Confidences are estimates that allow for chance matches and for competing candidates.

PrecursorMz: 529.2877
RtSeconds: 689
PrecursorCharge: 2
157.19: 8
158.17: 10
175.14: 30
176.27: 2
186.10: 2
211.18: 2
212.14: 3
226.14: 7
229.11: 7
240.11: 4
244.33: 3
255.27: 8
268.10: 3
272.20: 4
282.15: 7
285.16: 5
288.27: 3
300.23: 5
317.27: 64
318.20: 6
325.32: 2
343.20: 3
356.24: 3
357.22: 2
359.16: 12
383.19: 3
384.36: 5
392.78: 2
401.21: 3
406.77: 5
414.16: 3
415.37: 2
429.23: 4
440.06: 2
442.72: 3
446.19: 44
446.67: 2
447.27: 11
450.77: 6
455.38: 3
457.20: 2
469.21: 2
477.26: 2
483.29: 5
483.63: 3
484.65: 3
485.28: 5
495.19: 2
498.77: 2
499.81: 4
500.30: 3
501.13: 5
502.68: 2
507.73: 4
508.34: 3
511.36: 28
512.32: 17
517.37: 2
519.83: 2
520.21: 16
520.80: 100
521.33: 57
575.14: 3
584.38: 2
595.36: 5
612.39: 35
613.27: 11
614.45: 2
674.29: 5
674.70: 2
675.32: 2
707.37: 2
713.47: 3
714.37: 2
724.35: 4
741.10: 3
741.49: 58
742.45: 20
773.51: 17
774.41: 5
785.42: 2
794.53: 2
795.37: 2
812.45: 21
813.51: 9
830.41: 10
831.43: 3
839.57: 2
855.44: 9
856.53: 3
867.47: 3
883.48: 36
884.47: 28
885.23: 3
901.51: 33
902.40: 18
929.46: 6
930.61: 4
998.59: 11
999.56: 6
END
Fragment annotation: y1 +R at 175.14; y3 +AA at 317.27; y4 +E at 446.19; y6 +VE at 674.29; y7 +V at 773.51; y8 +Q at 901.51; b2 +RQ at 285.16; b3 +V at 384.36; b4 +V at 483.29; b5 +E at 612.39; b6 +E at 741.49; b7 +A at 812.45; b8 +A at 883.48; y1-H2O at 157.19; y1-NH3 at 158.17; y3-NH3 at 300.23; y4-NH3 at 429.23; b2-NH3 at 268.10; b5-NH3 at 595.36; b6-NH3 at 724.35; b7-H2O at 794.53; a3 at 356.24; prec-H2O++ at 520.21; b5 isotope at 613.27; b6 isotope at 742.45; y7 isotope at 774.41; b7 isotope at 813.51; y8 isotope at 902.40
Top hit: RQVVEEAAR (99%)
Chemical formula: C43H76N16O15; Error: -6.4 ppm; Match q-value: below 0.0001; Stretches of unproven order: none

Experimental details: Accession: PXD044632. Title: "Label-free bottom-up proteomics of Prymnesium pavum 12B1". The sample was sourced from Prymnesium parvum. Conditions of this sample: strain: 12B1; material: lyophilized cell pellet; extract: tryptic peptides (urea/SDS lysate). Digestion protease: trypsin. Tandem mass spectra were obtained on Orbitrap Fusion by means of CID fragmentation. Fragment tolerance: 0.5 m/z.